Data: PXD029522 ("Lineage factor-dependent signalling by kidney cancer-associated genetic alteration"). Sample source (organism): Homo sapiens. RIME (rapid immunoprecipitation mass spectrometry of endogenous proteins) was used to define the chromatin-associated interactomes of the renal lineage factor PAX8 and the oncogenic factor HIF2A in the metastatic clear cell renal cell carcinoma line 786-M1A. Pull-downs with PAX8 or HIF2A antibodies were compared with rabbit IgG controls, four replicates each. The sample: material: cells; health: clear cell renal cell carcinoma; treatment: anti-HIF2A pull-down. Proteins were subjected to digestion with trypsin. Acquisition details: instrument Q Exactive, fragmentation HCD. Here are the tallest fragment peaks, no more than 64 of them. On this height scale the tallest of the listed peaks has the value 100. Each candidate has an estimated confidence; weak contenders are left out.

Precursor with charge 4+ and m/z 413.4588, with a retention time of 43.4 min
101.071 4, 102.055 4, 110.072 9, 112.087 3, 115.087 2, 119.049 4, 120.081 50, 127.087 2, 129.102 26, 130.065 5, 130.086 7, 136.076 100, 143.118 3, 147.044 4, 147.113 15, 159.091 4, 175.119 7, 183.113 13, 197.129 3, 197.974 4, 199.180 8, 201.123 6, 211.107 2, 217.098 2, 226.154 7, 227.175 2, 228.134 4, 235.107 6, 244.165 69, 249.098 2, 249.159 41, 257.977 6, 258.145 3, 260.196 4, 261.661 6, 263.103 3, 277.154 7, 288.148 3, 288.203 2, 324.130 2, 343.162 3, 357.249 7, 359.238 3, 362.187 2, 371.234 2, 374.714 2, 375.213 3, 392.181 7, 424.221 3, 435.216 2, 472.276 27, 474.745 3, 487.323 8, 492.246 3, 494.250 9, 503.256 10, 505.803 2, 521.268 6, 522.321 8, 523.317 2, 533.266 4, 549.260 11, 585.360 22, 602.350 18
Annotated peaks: 175.119 y1 | 533.266 y5 | 424.221 y8 2+ | 474.745 y9 2+ | 503.256 y10 2+ | 288.148 b2 | 435.216 b3 | 549.260 b5 | 494.250 y10-H2O 2+ | 343.162 b7-H2O 2+ | 521.268 a5 | 112.087 immonium R-NH3 | 120.081 immonium F
Likeliest peptide: RMFGGPGTASRPSSSR
Match confidence: 99%
Runners-up: none close
Calculated mass: 1649.8056 Da
Backbone bonds with an ion: 8 of 15
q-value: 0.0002
Species: Homo sapiens
Order not fixed by the main ion series: R1-M2, A9-R11, P12-S15